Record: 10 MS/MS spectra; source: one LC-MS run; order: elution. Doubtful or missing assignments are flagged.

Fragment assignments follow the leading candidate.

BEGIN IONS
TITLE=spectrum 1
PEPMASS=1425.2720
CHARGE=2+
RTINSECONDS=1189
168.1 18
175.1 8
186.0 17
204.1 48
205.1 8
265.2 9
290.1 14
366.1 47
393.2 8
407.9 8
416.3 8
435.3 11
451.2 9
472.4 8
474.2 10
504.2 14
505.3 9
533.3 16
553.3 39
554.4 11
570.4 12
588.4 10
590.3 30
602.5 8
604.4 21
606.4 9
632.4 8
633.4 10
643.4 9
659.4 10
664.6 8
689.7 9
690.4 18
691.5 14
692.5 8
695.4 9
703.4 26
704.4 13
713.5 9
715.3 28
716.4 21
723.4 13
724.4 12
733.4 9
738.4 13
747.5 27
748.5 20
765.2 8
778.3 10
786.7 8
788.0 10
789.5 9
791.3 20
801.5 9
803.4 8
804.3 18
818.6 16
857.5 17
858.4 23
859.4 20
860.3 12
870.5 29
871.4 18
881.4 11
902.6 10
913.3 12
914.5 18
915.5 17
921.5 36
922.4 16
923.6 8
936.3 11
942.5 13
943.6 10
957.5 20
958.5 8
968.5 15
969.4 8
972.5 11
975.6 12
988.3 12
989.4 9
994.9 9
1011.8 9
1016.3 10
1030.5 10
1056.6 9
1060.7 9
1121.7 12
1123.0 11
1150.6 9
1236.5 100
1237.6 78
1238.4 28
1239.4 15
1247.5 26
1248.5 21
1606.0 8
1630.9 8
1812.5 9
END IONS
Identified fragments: no assignments
Sequence: unidentified

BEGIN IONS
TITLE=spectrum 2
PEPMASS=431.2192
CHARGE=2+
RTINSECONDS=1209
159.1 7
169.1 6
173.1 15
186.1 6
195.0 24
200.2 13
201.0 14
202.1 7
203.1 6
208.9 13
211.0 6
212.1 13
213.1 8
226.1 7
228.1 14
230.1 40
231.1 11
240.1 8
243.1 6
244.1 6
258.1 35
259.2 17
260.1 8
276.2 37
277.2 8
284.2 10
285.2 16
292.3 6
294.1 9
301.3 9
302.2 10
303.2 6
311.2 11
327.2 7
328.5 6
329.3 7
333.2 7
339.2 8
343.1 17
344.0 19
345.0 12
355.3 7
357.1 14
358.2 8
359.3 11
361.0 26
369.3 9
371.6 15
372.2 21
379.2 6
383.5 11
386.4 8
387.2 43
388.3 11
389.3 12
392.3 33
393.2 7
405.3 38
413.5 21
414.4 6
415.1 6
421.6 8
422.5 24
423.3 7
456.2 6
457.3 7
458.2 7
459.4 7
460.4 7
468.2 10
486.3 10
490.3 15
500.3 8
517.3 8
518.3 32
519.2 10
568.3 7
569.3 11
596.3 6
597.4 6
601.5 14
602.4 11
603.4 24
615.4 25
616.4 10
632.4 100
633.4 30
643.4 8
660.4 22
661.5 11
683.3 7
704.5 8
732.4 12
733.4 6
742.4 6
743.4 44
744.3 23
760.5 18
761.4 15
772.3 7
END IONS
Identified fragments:
212.1 b2-H2O
230.1 b2
258.1 y2-H2O
276.2 y2
327.2 b3-NH3
387.2 y3-H2O
405.3 y3
422.5 parent-H2O^2
457.3 b4
500.3 y4-H2O
518.3 y4
519.2 y4+i
568.3 b5-H2O
569.3 b5-NH3
615.4 y5-NH3
616.4 y5-NH3+i
632.4 y5
633.4 y5+i
742.4 y6-H2O
743.4 y6-NH3
744.3 y6-NH3+i
760.5 y6
Sequence: TQNIEEK (0.75)

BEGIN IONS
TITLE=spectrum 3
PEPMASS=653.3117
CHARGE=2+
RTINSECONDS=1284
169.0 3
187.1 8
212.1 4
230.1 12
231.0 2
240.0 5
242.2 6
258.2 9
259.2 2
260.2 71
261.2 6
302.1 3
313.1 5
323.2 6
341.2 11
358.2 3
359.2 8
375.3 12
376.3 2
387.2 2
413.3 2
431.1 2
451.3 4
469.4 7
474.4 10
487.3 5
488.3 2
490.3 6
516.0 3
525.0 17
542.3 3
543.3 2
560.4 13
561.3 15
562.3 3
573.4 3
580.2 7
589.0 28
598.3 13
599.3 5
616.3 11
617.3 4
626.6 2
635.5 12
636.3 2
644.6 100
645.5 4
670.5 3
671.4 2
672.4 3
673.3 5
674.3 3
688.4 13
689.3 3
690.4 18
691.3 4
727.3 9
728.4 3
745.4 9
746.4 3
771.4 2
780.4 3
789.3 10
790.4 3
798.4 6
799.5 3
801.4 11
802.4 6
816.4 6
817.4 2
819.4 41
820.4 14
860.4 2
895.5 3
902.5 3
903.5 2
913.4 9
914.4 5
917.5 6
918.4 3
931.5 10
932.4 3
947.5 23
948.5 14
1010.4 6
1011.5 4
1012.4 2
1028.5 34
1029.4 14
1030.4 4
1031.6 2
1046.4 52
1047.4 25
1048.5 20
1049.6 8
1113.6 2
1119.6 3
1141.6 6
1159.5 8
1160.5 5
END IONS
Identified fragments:
169.0 b2-H2O
187.1 b2
230.1 a3
242.2 y2-H2O
258.2 b3
260.2 y2
341.2 b4-H2O
359.2 b4
375.3 y3
376.3 y3+i
469.4 b5-H2O
474.4 y8^2
487.3 b5
488.3 b5+i
490.3 y4
525.0 y9^2
560.4 y10^2
561.3 y5
562.3 y5+i
589.0 y11^2
598.3 b6-H2O
616.3 b6
617.3 b6+i
644.6 parent-H2O^2
672.4 y6-H2O
673.3 y6-NH3
690.4 y6
691.3 y6+i
727.3 b7-H2O
745.4 b7
746.4 b7+i
798.4 b8-H2O
801.4 y7-H2O
816.4 b8
817.4 b8+i
819.4 y7
820.4 y7+i
913.4 b9-H2O
931.5 b9
932.4 b9+i
947.5 y8
948.5 y8+i
1028.5 b10-H2O
1046.4 b10
1047.4 b10+i
1048.5 y9
1049.6 y9+i
1119.6 y10
1141.6 b11-H2O
1159.5 b11
1160.5 b11+i
Sequence: EGATKEEADDIK (0.99)

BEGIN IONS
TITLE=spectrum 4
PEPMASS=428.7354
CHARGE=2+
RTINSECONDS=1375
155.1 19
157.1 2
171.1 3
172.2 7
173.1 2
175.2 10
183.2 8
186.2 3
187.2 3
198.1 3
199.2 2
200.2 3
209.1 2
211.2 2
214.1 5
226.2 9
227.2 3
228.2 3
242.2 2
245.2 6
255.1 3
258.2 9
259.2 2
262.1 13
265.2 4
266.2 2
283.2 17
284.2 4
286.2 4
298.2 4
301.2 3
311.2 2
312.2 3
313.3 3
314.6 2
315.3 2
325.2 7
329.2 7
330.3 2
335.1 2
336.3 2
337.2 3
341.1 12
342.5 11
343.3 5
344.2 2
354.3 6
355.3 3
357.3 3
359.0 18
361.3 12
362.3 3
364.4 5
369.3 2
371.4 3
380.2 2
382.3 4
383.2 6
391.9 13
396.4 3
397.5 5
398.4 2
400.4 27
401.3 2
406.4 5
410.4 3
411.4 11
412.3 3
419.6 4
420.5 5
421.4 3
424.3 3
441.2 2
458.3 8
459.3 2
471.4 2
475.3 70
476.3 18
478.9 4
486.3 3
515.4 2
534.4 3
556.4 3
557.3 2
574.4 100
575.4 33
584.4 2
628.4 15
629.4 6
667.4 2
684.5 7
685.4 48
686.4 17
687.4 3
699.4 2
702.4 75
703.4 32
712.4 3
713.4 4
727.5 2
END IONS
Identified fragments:
155.1 b2
175.2 y1
262.1 y2
265.2 b3-H2O
283.2 b3
361.3 y3
362.3 y3+i
382.3 b4
400.4 y7^2
458.3 y4-NH3
459.3 y4-NH3+i
475.3 y4
476.3 y4+i
556.4 y5-H2O
574.4 y5
575.4 y5+i
684.5 y6-H2O
685.4 y6-NH3
686.4 y6-NH3+i
702.4 y6
703.4 y6+i
Sequence: GPQVNVSR (0.99)

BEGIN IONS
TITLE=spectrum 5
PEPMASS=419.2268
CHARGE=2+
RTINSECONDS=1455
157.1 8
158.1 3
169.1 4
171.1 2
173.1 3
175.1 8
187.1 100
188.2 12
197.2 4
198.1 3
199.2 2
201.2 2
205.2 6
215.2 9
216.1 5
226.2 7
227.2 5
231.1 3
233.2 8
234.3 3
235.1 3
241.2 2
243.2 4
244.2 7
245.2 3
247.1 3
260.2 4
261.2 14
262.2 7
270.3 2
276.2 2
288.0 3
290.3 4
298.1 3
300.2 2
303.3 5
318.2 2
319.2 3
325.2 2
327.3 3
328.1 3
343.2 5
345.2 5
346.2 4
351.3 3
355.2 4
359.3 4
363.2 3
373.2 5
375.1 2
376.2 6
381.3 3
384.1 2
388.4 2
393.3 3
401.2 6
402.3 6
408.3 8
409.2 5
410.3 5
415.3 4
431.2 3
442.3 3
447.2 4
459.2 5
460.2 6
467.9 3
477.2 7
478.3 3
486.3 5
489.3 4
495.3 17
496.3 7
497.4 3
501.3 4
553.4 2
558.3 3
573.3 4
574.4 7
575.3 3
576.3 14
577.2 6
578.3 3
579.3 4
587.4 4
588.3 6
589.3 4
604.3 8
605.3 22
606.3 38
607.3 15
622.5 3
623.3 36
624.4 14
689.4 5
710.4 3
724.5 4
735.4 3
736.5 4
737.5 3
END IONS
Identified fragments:
187.1 a2
215.2 b2
261.2 y2
325.2 b3-H2O
343.2 b3
408.3 y3
477.2 y4-H2O
495.3 y4
496.3 y4+i
605.3 y5-H2O
606.3 y5-NH3
607.3 y5-NH3+i
623.3 y5
624.4 y5+i
Sequence: TIQSFNK (0.80)

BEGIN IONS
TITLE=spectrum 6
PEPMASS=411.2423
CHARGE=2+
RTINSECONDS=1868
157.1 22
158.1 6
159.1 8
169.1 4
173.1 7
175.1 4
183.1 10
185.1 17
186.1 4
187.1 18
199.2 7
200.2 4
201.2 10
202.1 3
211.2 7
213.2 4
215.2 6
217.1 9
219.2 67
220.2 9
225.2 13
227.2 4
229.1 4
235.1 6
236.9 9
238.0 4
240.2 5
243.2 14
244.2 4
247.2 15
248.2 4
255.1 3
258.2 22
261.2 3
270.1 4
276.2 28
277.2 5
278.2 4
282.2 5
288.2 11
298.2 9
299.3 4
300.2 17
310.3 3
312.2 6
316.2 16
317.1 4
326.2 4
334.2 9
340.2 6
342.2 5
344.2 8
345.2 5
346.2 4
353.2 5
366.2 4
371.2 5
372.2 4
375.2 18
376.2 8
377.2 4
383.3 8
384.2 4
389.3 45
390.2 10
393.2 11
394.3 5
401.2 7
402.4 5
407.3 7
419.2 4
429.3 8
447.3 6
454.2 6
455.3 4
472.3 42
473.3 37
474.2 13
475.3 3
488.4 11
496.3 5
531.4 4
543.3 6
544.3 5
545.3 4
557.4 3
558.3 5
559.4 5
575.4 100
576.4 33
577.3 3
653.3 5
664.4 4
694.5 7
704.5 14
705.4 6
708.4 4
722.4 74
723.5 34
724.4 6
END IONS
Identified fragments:
219.2 a2
247.2 b2
258.2 y2-H2O
276.2 y2
288.2 y5^2
316.2 b3-H2O
334.2 b3
389.3 y3
390.2 y3+i
488.4 y4
557.4 y5-H2O
558.3 y5-NH3
575.4 y5
576.4 y5+i
704.5 y6-H2O
722.4 y6
723.5 y6+i
Sequence: VFSVLEK (0.80)

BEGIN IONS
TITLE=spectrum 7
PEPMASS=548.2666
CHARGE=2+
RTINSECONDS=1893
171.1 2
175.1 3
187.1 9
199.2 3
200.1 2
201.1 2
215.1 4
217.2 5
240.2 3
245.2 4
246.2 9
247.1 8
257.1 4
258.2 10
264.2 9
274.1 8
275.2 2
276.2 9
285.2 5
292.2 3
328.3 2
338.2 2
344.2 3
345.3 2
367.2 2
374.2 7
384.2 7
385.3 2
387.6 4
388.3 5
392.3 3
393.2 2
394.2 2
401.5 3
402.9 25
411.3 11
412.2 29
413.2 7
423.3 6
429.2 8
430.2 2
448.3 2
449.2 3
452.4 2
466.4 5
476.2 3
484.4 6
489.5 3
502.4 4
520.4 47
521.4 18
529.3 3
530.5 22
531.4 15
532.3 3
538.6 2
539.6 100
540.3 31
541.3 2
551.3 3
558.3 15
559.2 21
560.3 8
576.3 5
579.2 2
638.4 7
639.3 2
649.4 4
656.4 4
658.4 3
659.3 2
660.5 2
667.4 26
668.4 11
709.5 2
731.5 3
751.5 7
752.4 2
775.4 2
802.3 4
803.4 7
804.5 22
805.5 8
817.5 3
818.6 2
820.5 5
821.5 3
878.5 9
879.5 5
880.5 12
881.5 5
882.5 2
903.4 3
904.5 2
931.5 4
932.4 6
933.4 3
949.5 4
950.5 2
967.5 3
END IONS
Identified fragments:
258.2 y2-H2O
264.2 a2
274.1 b2-H2O
276.2 y2
292.2 b2
402.9 y6^2
411.3 b3-H2O
412.2 b3-NH3
413.2 b3-NH3+i
423.3 y3
429.2 b3
430.2 b3+i
502.4 y4-H2O
520.4 y4
521.4 y4+i
539.6 parent-H2O^2
558.3 b4-H2O
559.2 b4-NH3
560.3 b4-NH3+i
576.3 b4
649.4 y5-H2O
656.4 b5-NH3
667.4 y5
668.4 y5+i
803.4 b6-NH3
804.5 y6
805.5 y6+i
820.5 b6
821.5 b6+i
931.5 b7-H2O
932.4 b7-NH3
933.4 b7-NH3+i
967.5 y7
Sequence: QYHFPFEK (0.98)

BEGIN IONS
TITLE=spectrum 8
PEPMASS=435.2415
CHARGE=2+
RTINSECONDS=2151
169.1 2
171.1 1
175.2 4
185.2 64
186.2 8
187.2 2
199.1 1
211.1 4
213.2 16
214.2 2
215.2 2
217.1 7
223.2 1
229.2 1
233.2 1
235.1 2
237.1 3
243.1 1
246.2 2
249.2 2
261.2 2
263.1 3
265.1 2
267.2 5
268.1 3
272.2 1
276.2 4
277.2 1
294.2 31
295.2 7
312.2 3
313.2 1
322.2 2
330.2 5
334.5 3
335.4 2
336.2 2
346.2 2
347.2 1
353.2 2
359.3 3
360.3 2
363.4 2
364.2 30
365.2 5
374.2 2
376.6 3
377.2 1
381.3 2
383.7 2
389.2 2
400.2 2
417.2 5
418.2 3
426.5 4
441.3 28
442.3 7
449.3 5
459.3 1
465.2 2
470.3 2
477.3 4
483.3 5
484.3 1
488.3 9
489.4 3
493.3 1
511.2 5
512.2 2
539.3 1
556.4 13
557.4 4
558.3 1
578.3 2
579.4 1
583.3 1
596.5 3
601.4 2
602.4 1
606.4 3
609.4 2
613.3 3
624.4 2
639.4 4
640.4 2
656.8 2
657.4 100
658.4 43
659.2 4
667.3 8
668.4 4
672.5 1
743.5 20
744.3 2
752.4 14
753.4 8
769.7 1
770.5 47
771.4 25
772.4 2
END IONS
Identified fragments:
185.2 a2
213.2 b2
276.2 y2-H2O
294.2 y2
441.3 y3
442.3 y3+i
556.4 y4
557.4 y4+i
639.4 y5-H2O
657.4 y5
658.4 y5+i
752.4 y6-H2O
770.5 y6
771.4 y6+i
Sequence: VLTDFFK (0.90)

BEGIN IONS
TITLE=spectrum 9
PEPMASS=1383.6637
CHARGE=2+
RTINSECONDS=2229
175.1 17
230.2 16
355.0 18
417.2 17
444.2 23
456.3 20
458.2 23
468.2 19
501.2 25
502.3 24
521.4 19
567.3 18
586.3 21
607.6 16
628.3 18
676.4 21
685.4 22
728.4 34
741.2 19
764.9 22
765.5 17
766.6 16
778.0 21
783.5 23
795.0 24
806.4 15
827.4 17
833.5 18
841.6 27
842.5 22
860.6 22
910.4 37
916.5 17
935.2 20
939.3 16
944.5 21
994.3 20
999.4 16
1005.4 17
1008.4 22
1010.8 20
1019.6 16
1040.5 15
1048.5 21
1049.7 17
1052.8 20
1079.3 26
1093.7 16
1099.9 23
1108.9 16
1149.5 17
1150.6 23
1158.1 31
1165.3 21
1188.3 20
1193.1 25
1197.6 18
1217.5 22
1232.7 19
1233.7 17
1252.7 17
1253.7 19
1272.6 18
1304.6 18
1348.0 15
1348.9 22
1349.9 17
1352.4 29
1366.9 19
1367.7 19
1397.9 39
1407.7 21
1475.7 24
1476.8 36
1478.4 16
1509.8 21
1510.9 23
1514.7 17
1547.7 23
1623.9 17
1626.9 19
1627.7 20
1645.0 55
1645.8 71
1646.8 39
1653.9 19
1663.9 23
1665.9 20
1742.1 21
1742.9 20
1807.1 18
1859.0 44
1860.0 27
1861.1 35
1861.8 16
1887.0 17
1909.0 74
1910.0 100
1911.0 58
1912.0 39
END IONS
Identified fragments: no assignments
Sequence: no reliable match

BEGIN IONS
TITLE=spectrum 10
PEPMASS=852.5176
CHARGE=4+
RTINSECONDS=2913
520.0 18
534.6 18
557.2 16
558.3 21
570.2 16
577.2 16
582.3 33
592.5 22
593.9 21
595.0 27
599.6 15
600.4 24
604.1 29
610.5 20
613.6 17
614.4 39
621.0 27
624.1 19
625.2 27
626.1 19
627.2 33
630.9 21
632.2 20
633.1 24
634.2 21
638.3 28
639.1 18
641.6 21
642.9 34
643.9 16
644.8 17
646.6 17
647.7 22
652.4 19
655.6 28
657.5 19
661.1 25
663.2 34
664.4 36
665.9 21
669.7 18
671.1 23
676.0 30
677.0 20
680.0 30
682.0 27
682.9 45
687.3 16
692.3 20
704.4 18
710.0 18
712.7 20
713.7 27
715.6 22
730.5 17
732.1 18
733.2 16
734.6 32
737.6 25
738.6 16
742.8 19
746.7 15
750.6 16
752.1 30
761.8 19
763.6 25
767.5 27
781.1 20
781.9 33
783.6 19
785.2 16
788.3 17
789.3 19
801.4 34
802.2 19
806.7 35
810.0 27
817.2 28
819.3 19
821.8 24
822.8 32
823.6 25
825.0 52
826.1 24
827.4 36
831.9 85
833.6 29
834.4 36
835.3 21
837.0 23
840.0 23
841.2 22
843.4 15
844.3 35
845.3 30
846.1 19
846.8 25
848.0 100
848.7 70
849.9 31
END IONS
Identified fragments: no assignments
Sequence: no peptide assigned

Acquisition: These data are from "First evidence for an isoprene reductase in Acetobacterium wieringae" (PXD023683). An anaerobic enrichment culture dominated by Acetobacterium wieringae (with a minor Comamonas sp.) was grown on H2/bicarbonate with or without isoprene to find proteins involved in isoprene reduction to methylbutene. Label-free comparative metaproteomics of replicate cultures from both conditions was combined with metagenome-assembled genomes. Conditions of this sample: organism: enrichment culture (Acetobacterium wieringae and Comamonas sp.); material: cells; medium: H2/bicarbonate minimal medium; treatment: no isoprene; time: 10 days. The protease used was trypsin. The fragmentation method was HCD, and the measurements were made on Orbitrap Fusion Lumos. Fragment tolerance: 0.5 m/z.